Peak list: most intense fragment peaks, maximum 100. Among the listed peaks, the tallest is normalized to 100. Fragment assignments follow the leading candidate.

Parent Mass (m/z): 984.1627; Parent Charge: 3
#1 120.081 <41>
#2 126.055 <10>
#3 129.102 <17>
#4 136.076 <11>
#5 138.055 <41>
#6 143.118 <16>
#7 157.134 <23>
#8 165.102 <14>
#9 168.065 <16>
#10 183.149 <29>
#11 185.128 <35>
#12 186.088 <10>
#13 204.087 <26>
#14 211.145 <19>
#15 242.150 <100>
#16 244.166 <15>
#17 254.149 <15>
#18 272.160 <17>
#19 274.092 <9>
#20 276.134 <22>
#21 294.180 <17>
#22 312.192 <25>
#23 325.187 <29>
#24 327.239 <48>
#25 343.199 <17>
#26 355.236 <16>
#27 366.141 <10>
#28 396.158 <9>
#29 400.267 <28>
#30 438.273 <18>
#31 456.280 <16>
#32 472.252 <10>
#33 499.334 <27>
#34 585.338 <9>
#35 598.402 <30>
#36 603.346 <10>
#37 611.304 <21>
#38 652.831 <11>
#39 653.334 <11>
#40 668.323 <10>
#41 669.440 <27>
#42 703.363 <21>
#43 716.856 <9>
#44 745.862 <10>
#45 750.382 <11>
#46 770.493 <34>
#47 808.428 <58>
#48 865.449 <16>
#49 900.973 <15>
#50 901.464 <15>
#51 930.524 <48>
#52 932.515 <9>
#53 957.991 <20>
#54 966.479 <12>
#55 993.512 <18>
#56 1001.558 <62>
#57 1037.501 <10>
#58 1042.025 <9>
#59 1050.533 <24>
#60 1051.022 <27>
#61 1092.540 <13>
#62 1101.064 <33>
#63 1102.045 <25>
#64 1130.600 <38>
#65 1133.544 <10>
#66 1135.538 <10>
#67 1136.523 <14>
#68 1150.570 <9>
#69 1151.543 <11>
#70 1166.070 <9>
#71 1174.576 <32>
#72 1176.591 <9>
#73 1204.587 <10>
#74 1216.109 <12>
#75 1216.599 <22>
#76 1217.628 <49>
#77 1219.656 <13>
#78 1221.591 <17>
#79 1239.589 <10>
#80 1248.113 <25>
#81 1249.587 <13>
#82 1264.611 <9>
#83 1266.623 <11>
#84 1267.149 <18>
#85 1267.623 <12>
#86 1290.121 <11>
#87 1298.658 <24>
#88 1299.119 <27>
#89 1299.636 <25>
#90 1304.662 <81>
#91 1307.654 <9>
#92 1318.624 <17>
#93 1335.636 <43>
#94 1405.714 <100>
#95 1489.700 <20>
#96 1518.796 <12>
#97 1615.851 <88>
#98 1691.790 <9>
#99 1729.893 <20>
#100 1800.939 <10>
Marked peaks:
m/z 244.17: y2
m/z 400.27: y3
m/z 499.33: y4
m/z 598.40: y5
m/z 669.44: y6
m/z 770.49: y7
m/z 930.52: y8
m/z 1001.56: y9
m/z 1130.60: y10
m/z 1217.63: y11
m/z 1304.66: y12
m/z 652.83: y12²⁺
m/z 1405.71: y13
m/z 703.36: y13²⁺
m/z 1518.80: y14
m/z 1615.85: y15
m/z 808.43: y15²⁺
m/z 1729.89: y16
m/z 865.45: y16²⁺
m/z 1800.94: y17
m/z 900.97: y17²⁺
m/z 957.99: y18²⁺
m/z 993.51: y19²⁺
m/z 1050.53: y20²⁺
m/z 1101.06: y21²⁺
m/z 1174.58: y22²⁺
m/z 1248.11: y23²⁺
m/z 185.13: b2
m/z 242.15: b3
m/z 355.24: b4
m/z 456.28: b5
m/z 603.35: b6
m/z 750.38: b7
m/z 1150.57: b11
m/z 1221.59: b12
m/z 1335.64: b13
m/z 129.10: y1-H2O
m/z 1042.03: y20-NH3²⁺
m/z 1092.54: y21-NH3²⁺
m/z 1166.07: y22-NH3²⁺
m/z 1216.11: y23-CH4SO²⁺
m/z 1239.59: y23-NH3²⁺
m/z 1290.12: y24-NH3²⁺
m/z 438.27: b5-H2O
m/z 585.34: b6-H2O
m/z 1133.54: b11-NH3
m/z 1204.59: b12-NH3
m/z 1318.62: b13-NH3
m/z 157.13: a2
m/z 327.24: a4
m/z 183.15: internal PL-CO
m/z 186.09: internal NA
m/z 211.15: internal PL
m/z 254.15: internal GLT-H2O
m/z 272.16: internal GLT
m/z 294.18: internal PLT-H2O
m/z 312.19: internal PLT
m/z 325.19: internal NPL
m/z 343.20: internal AGLT
m/z 396.16: internal TFM(ox)
m/z 120.08: immonium F
m/z 653.33: y12²⁺+i
Proposed peptides:
1. LAGLTFM(ox)TNANANPLTSSEAC(cam)TAVVRPK - firm
Modifications: oxidation on M7 and carbamidomethylation on C21; Intensity explained: 74%; Cleavages seen: 25 of 27

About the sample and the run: This one is from Dicentrarchus labrax. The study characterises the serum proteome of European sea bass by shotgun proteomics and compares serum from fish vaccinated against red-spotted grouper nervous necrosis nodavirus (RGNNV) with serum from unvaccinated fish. The sample: material: blood serum. Digestion enzyme: trypsin. Instrument: Orbitrap Exploris 480.